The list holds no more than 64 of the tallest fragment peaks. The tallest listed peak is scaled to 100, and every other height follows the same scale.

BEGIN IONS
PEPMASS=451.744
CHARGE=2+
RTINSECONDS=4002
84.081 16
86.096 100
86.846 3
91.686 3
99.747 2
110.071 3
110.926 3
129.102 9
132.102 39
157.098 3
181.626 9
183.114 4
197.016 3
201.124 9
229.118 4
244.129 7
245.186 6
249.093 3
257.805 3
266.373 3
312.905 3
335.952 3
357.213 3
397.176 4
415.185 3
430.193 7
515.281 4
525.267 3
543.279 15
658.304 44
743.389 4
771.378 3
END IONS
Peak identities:
imm K-NH3 84.081
imm L/I 86.096
y_1 132.102
internal-ID-CO 201.124
internal-ID 229.118
b_2 244.129
y_2 245.186
internal-DEGI 415.185
b_4 430.193
a_5 515.281
b_5-H2O 525.267
b_5 543.279
b_6 658.304
Possible sequences:
  KDEGIDLL, 0.99
Modifications: none | Formula: C39H67N9O15 | Theoretical neutral mass: 901.4757 Da | Intensity explained: 78% | Bonds covered: 5 of 7 | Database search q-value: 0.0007 | Observed mass: 901.473 Da | Specificity: one end was not made by the enzyme | Order taken from the database: K1-D2, E3-G4

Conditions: The sample comes from Arabidopsis thaliana. The sample: genotype: DCS2 overexpression (YFP tag); treatment: immunoprecipitation bait DCS2 (YFP tag). Proteins were subjected to digestion with trypsin. Acquisition details: instrument Orbitrap Fusion, fragmentation HCD.